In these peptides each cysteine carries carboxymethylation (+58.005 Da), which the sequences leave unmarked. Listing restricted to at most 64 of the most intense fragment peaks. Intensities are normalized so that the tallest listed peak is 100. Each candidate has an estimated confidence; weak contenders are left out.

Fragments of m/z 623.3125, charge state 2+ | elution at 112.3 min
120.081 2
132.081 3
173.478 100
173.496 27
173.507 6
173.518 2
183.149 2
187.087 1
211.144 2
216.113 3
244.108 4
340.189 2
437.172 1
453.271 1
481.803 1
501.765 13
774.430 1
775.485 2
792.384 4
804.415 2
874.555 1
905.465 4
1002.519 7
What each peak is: 437.172 (y3); 792.384 (y6); 905.465 (y7); 1002.519 (y8); 501.765 (y8^2+); 244.108 (b2); 216.113 (a2)
Top candidate: GWPLELLCEK
ID confidence: fairly confident, 90%
Chemical formula: C57H88N12O17S; Mass error: -0.5 ppm; Share of listed intensity explained: 19%; Neutral mass: 1244.610 Da

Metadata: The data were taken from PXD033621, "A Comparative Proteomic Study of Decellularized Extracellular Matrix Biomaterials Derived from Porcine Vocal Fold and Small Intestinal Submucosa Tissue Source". Species: Sus scrofa. Sample details: material: vocal fold; treatment: decellularized. The protease here was trypsin. MS/MS acquired on Orbitrap Fusion.